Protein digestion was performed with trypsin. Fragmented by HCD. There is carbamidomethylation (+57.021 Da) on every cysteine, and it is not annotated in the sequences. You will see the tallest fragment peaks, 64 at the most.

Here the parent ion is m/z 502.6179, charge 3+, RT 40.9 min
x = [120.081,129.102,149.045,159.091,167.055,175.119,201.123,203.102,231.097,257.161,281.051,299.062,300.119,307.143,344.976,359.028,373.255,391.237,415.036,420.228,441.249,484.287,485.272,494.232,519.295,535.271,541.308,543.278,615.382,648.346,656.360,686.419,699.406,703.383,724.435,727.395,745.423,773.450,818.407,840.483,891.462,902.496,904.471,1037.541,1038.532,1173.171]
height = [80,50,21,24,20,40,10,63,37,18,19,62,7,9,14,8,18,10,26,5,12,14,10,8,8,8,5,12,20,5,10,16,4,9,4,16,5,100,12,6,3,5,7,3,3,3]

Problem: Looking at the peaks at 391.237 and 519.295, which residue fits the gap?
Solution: They sit 128.058 apart, and that matches glutamine (Q) (residue mass 128.059).

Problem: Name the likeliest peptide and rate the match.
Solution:
1. KVDEAIALFQKML (almost certain)

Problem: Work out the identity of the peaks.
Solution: y3 at 391.237; y4 at 519.295; b5 at 543.278; b6 at 656.360; b7 at 727.395; b8 at 840.483; b9-18^2 at 485.272; a7 at 699.406; imm F at 120.081

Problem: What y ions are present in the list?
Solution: y3 and y4.

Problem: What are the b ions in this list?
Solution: b5, b6, b7 and b8.

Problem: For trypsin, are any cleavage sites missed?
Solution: Uncut after K1 and K11; total 2.